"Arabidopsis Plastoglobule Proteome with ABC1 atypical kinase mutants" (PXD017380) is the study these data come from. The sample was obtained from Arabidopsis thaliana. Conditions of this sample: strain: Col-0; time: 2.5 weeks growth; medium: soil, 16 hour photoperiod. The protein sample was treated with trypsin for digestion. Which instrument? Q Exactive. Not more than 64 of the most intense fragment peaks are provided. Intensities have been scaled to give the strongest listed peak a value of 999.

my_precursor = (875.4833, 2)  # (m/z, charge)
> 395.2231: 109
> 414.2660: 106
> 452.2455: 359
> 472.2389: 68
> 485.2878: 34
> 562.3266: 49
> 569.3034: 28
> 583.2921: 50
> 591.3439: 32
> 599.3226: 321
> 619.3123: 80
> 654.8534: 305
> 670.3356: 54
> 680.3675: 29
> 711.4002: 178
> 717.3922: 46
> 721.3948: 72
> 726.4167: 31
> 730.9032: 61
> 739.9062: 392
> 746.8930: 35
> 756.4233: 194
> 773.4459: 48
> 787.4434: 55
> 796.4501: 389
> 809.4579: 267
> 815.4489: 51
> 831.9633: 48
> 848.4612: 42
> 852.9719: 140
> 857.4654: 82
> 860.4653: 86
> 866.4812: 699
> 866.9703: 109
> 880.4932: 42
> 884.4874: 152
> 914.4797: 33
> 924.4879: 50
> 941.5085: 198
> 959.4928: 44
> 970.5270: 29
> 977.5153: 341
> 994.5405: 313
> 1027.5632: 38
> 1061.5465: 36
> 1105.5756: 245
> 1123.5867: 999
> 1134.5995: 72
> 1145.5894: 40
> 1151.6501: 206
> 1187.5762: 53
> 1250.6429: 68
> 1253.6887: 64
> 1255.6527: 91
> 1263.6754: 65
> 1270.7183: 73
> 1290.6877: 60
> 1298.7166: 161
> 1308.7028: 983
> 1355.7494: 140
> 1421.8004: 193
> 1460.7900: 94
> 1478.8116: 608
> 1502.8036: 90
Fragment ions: [(452.2455, "y4"), (599.3226, "y5"), (654.8534, "y11++"), (711.4002, "y12++"), (730.9032, "y13-H2O++"), (739.9062, "y13++"), (756.4233, "b7"), (787.4434, "y14-H2O++"), (796.4501, "y14++"), (809.4579, "y7"), (831.9633, "y15++"), (848.4612, "y8-H2O"), (866.4812, "y8"), (866.9703, "p-NH3++"), (884.4874, "b8"), (924.4879, "b9-NH3"), (941.5085, "b9"), (977.5153, "y9-NH3"), (994.5405, "y9"), (1105.5756, "y10-H2O"), (1123.5867, "y10"), (1151.6501, "b11"), (1270.7183, "a12"), (1290.6877, "y11-H2O"), (1298.7166, "b12"), (1308.7028, "y11"), (1355.7494, "b13"), (1421.8004, "y12"), (1460.7900, "y13-H2O"), (1478.8116, "y13"), (1502.8036, "b14")]
Likeliest peptide: SALGLK[Carbamidomethyl]EQGPLFGFTK (prob. 0.90)
Mods: carbamidomethylation on K6 | Monoisotopic mass: 1748.9461 Da | Error: +3.4 ppm | Cleavages seen: 13 of 15 | Neutral mass: 1748.952 Da